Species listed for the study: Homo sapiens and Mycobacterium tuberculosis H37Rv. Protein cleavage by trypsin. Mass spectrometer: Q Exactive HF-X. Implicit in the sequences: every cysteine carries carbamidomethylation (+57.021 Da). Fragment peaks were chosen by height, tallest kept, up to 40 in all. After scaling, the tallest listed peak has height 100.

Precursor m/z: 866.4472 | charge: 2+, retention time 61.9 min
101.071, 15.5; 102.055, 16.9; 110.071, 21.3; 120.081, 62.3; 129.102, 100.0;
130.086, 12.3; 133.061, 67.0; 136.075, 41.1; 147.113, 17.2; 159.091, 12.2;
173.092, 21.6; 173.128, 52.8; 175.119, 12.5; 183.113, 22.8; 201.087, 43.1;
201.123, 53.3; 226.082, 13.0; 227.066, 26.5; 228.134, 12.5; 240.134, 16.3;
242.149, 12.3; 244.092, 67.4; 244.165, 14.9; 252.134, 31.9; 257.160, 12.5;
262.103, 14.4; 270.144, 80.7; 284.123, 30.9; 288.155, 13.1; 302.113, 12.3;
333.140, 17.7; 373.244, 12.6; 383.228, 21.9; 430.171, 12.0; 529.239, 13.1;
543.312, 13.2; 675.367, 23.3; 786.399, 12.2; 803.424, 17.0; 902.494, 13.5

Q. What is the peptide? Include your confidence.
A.
#1 VTSIQDWVQKTIAEN, 99%

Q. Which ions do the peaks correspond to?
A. 133.061 [y1] | 262.103 [y2] | 333.140 [y3] | 675.367 [y6] | 803.424 [y7] | 902.494 [y8] | 201.123 [b2] | 288.155 [b3] | 244.092 [y2-H2O] | 786.399 [y7-NH3] | 183.113 [b2-H2O] | 270.144 [b3-H2O] | 383.228 [b4-H2O] | 173.128 [a2] | 173.092 [AE-CO internal] | 201.087 [AE internal] | 228.134 [VQ internal] | 242.149 [IQ internal] | 257.160 [QK internal] | 302.113 [DW internal] | 430.171 [QDW internal] | 529.239 [QDWV internal] | 101.071 [immonium Q] | 102.055 [immonium E] | 159.091 [immonium W]